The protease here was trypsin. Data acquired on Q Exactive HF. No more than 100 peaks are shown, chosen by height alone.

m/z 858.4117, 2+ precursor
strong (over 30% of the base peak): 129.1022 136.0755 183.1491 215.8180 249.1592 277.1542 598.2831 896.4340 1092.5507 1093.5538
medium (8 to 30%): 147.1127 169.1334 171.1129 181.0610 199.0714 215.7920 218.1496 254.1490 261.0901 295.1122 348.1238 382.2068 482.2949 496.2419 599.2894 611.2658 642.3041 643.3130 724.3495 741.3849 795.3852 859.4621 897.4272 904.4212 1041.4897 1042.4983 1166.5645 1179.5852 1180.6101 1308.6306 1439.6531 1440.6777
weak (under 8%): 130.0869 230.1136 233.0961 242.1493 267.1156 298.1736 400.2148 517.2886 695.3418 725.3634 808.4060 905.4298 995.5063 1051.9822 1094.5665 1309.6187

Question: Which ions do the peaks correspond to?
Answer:
Imm-Y	136.08
y1-H2O+	129.10
a2+	249.16
b2+	277.15
y10+	1092.55
y10+ iso1	1093.55
y8+	896.43
y11+	1179.59
y5+	611.27
y1+	147.11
y7+	795.39
y6+	724.35
y4+	496.24
internal ME	261.09
y12+	1308.63
y2+	218.15
internal MES	348.12
internal YM	295.11
internal PVTAI	482.29
internal YM-CO	267.12
y1-NH3+	130.09
y9+	995.51
y10+ iso2	1094.57
internal PVT	298.17
internal ME-CO	233.10

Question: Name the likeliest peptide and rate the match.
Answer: {"IYMESPVTAIDYDAK": "99%"}